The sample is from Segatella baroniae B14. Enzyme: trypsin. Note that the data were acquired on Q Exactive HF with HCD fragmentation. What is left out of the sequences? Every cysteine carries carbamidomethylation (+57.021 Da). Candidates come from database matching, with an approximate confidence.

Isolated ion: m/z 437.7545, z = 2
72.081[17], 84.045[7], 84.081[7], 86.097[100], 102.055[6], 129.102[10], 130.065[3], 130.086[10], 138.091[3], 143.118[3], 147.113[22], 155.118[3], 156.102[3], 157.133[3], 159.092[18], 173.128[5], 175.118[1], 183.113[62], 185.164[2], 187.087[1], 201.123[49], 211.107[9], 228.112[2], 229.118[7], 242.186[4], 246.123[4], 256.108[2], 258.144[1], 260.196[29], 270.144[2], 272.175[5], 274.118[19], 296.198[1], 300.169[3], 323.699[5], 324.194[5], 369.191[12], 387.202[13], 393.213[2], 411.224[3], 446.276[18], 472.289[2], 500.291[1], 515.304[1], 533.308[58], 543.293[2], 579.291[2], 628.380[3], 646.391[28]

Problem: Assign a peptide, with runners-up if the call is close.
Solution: EVLSWLK, probability 99%

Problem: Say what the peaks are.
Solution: 72.081 [immonium V], 84.045 [immonium E-H2O], 84.081 [immonium K-NH3], 86.097 [immonium L/I], 102.055 [a1], 129.102 [y1-H2O], 130.086 [y1-NH3], 147.113 [y1], 159.092 [immonium W], 201.123 [a2], 211.107 [b2-H2O], 229.118 [b2], 242.186 [y2-H2O], 246.123 [internal-SW-CO], 256.108 [internal-SW-H2O], 260.196 [y2], 272.175 [internal-WL-CO], 274.118 [internal-SW], 300.169 [internal-WL], 323.699 [y5 2+], 324.194 [b3-H2O], 369.191 [internal-LSW-H2O], 387.202 [internal-LSW], 411.224 [b4-H2O], 446.276 [y3], 533.308 [y4], 628.380 [y5-H2O], 646.391 [y5]